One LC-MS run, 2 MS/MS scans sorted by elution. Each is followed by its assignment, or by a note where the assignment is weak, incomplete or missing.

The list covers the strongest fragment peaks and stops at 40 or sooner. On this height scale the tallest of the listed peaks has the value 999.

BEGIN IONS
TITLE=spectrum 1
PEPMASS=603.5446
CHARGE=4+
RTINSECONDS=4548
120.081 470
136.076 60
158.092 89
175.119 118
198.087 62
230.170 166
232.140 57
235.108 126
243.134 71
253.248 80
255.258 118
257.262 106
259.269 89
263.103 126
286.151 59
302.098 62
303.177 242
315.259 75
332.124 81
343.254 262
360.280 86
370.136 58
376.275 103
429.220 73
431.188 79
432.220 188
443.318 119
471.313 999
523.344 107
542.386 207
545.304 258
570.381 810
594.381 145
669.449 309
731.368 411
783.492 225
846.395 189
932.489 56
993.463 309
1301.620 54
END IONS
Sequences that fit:
1) [+229.1629]-LQVVNC[+45.9877]N[+0.9840]GNTVFDGELEAGR | moderate
2) [+229.1629]-LQVVNC[+45.9877]NGN[+0.9840]TVFDGELEAGR | very weak
Interpreted peaks for the first candidate: 120.08 [F immonium], 158.09 [y1-NH3], 175.12 [y1], 230.17 [intact tag], 232.14 [y2], 235.11 [int FD-CO], 243.13 [int EL], 263.10 [int FD], 286.15 [y3-NH3], 302.10 [int DGE], 303.18 [y3], 315.26 [a1], 343.25 [b1], 432.22 [y4], 443.32 [a2], 471.31 [b2], 542.39 [a3], 545.30 [y5], 570.38 [b3], 669.45 [b4], 731.37 [y7], 783.49 [b5], 846.40 [y8], 932.49 [b6], 993.46 [y9], 1301.62 [b10-H2O]

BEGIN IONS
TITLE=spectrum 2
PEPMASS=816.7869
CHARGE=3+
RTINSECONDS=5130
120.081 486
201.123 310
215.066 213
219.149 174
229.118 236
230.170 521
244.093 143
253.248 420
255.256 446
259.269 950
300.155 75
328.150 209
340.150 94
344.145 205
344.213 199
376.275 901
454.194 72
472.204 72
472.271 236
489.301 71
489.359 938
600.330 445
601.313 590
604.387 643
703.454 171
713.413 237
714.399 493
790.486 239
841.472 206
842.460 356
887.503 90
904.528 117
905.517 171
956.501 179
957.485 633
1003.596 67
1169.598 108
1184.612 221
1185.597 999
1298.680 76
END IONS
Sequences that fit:
1) [+229.1629]-NQQ[+0.9840]LQDLDLFVNSVDLK[+229.1629] | very weak
2) [+229.1629]-NQQ[+0.9840]LQDLDIFVNSVDIK[+229.1629] | very weak
3) [+229.1629]-NQQLQ[+0.9840]DLDLFVNSVDLK[+229.1629] | very weak
Interpreted peaks for the first candidate: 120.08 [F immonium], 201.12 [int DL-CO], 229.12 [int DL], 230.17 [intact tag], 244.09 [int QD], 344.15 [int DLD], 344.21 [b1], 376.28 [y1], 472.20 [int QDLD], 472.27 [b2], 489.36 [y2], 601.31 [b3], 604.39 [y3], 703.45 [y4], 714.40 [b4], 790.49 [y5], 842.46 [b5], 887.50 [y6-NH3], 904.53 [y6], 957.49 [b6], 1003.60 [y7], 1185.60 [b8], 1298.68 [b9]

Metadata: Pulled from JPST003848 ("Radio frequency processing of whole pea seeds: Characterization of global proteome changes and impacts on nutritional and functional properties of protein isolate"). The specimen is from Lathyrus oleraceus subsp. oleraceus. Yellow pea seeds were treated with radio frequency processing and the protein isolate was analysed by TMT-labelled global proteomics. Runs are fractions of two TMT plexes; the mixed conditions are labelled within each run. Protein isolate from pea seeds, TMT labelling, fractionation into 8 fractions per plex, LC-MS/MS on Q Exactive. Sample conditions: material: seed protein isolate. The enzyme used for digestion was trypsin. Source instrument: Q Exactive.